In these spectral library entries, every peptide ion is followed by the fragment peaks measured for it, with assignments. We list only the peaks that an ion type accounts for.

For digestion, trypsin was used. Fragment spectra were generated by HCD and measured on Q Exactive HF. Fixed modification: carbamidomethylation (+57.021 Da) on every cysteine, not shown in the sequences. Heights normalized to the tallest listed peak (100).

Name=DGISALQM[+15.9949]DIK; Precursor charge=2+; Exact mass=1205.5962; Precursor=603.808
Peak | m/z | Intensity | Annotation
1 | 101.072 | 15 | Imm-Q
2 | 104.054 | 22 | Imm-M
3 | 129.103 | 100 | y1-H2O
4 | 130.087 | 49 | y1-NH3
5 | 147.113 | 73 | y1
6 | 173.056 | 21 | b2
7 | 242.187 | 18 | y2-H2O
8 | 258.145 | 27 | a3
9 | 260.198 | 84 | y2
10 | 286.142 | 20 | b3
11 | 355.163 | 20 | b4-H2O
12 | 458.261 | 21 | y4-CH4SO
13 | 522.261 | 22 | y4
14 | 586.324 | 16 | y5-CH4SO
15 | 633.299 | 15 | y5-NH3
16 | 650.319 | 26 | y5
17 | 699.404 | 25 | y6-CH4SO
18 | 763.410 | 38 | y6
19 | 834.441 | 19 | y7
20 | 857.476 | 77 | y8-CH4SO
21 | 921.476 | 63 | y8
END
Assignment confidence: 0.99

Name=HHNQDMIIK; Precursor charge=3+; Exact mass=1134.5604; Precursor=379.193
Peak | m/z | Intensity | Annotation
1 | 101.071 | 8 | Imm-Q
2 | 104.053 | 18 | Imm-M
3 | 110.072 | 100 | Imm-H
4 | 129.102 | 38 | y1-H2O
5 | 130.086 | 32 | y1-NH3
6 | 138.066 | 8 | b2++
7 | 147.113 | 34 | y1
8 | 187.144 | 12 | y3++
9 | 195.088 | 13 | b3++
10 | 260.197 | 17 | y2
11 | 275.125 | 33 | b2
12 | 308.115 | 13 | b5-NH3++
13 | 316.631 | 22 | b5++
14 | 371.157 | 16 | b3-H2O
15 | 632.255 | 11 | b5
16 | 763.296 | 8 | b6
END
Assignment confidence: 0.99

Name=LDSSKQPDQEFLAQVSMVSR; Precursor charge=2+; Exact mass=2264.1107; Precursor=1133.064
Peak | m/z | Intensity | Annotation
1 | 101.071 | 4 | Imm-Q
2 | 175.119 | 10 | y1
3 | 198.123 | 7 | internal-SK-H2O
4 | 201.124 | 4 | a2
5 | 216.134 | 24 | internal-SK
6 | 229.118 | 16 | b2
7 | 257.160 | 4 | internal-KQ
8 | 262.150 | 14 | y2
9 | 285.155 | 6 | internal-SSK-H2O
10 | 298.139 | 6 | b3-H2O
11 | 303.166 | 15 | internal-SSK
12 | 316.150 | 9 | b3
13 | 341.147 | 4 | internal-QPD
14 | 344.191 | 5 | y3-NH3
15 | 361.219 | 8 | y3
16 | 385.171 | 17 | b4-H2O
17 | 403.179 | 11 | b4
18 | 431.224 | 18 | internal-SSKQ
19 | 492.259 | 7 | y4
20 | 513.267 | 6 | b5-H2O
21 | 531.276 | 24 | b5
22 | 579.291 | 27 | y5
23 | 641.324 | 49 | b6-H2O
24 | 659.335 | 100 | b6
25 | 678.360 | 16 | y6
26 | 806.418 | 18 | y7
27 | 858.921 | 11 | y15-H2O++
28 | 871.417 | 7 | b8
29 | 877.457 | 26 | y8
30 | 931.978 | 5 | y16++
31 | 990.541 | 15 | y9
32 | 1010.493 | 5 | y18-NH3++
33 | 1019.006 | 7 | y18++
34 | 1137.608 | 16 | y10
35 | 1266.653 | 10 | y11
36 | 1377.686 | 4 | y12-NH3
37 | 1394.706 | 15 | y12
38 | 1509.729 | 4 | y13
39 | 1589.749 | 4 | y14-NH3
40 | 1606.787 | 74 | y14
41 | 1717.821 | 5 | y15-NH3
42 | 1734.860 | 7 | y15
END
Assignment confidence: 0.99